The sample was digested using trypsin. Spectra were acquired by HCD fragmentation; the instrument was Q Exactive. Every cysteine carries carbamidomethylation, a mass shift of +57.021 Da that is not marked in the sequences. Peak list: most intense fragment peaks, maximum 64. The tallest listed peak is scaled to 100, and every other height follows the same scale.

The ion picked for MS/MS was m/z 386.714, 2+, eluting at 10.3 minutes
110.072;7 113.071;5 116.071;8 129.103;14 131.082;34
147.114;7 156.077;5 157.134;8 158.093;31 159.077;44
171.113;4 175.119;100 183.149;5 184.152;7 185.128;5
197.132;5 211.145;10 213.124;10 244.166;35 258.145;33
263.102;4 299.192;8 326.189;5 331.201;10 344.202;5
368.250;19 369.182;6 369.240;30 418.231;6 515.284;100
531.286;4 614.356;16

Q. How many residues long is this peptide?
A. 8 residues long.

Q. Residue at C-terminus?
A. The residue is lysine (K).

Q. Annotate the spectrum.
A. y1-H2O (129.10), a2 (131.08), y1 (147.11), b2 (159.08), internal AV (171.11), y2 (244.17), b3 (258.15), y3 (331.20), y4 (418.23), y5 (515.28), y6 (614.36)

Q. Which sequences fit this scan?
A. SAVPSSPK
Probability: 99%

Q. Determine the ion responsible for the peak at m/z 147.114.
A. Assignment for m/z 147.114: y1, i.e. the last residue (K), charge 1+.

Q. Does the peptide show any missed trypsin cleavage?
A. No missed sites.

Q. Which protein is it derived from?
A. BAG family molecular chaperone regulator 3 (BAG3, O95817), residues 381 to 388.